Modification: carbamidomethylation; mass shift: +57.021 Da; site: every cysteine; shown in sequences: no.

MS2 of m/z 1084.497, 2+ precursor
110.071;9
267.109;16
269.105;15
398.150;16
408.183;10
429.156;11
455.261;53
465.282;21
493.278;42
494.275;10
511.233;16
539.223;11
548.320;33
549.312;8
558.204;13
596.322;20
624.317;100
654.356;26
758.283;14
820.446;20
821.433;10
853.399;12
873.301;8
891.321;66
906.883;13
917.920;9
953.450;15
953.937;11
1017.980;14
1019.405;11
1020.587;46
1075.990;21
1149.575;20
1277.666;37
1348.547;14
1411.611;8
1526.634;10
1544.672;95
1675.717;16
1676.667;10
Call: ILEHMPVSNQKPDTDEAED - near certain, 99%
PTMs: none
Theoretical neutral mass: 2166.9739 Da
Bonds covered: 10 of 18
Protein: Probable ATP-dependent RNA helicase DDX23 (DDX23, Q9BUQ8)
Residues: 566-584
Species: Homo sapiens
Neutral mass: 2166.979 Da
Stretches of unproven order: I1-E3, P6-V7, S8-Q10, P12-D15
Labelled peaks: {"110.071": "H immonium", "267.109": "int(EH)", "269.105": "int(HM)", "398.150": "int(EHM)", "465.282": "a4", "493.278": "b4", "511.233": "int(LEHM)", "558.204": "int(PDTDE)", "596.322": "a5", "624.317": "b5", "654.356": "int(PVSNQK)", "820.446": "b7", "853.399": "b15++", "873.301": "y8-H2O", "891.321": "y8", "906.883": "y16++", "917.920": "b16++", "953.450": "b17++", "1017.980": "b18++", "1019.405": "y9", "1075.990": "prec-NH3++", "1149.575": "b10", "1277.666": "b11", "1348.547": "y12", "1526.634": "y14-H2O", "1544.672": "y14", "1675.717": "y15"}

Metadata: The sample derives from Homo sapiens. Fragmentation was carried out by HCD.